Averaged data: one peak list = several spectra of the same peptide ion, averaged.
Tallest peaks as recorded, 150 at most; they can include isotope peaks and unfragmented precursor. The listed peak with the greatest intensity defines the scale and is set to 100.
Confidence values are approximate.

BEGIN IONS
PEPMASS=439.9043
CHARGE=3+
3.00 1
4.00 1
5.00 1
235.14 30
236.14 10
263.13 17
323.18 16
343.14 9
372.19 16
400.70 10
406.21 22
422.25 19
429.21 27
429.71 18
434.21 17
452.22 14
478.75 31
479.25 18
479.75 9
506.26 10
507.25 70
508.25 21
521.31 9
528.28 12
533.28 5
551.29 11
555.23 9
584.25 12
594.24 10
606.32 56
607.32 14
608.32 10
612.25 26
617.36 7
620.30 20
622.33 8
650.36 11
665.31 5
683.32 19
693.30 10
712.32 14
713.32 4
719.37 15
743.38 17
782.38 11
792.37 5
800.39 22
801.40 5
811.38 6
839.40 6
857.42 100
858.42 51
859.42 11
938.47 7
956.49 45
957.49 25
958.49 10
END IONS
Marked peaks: 406.21 is y3 | 507.25 is y4 | 606.32 is y5 | 743.38 is y6 | 372.19 is y6^2+ | 800.39 is y7 | 400.70 is y7^2+ | 857.42 is y8 | 429.21 is y8^2+ | 956.49 is y9 | 478.75 is y9^2+ | 528.28 is y10^2+ | 263.13 is b2 | 782.38 is y7-H2O | 839.40 is y8-H2O | 938.47 is y9-H2O | 235.14 is a2 | 236.14 is a2 13C | 429.71 is y8^2+ 13C | 479.25 is y9^2+ 13C | 479.75 is y9^2+ 13C2 | 508.25 is y4 13C | 607.32 is y5 13C | 608.32 is y5 13C2 | 801.40 is y7 13C | 858.42 is y8 13C | 859.42 is y8 13C2 | 957.49 is y9 13C | 958.49 is y9 13C2
Interpretation: VYVVGGHVTC(cam)VK
Certainty: confident
Modifications: carbamidomethylation on C10; Chemical formula: C59H96N16O16S; From protein: Inositol-tetrakisphosphate 1-kinase 1 (ITPK1, Q84Y01); Protein positions: 199-210; Protein's organism: Zea mays

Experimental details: This one is from Zea mays. The spectra were recorded with CID fragmentation.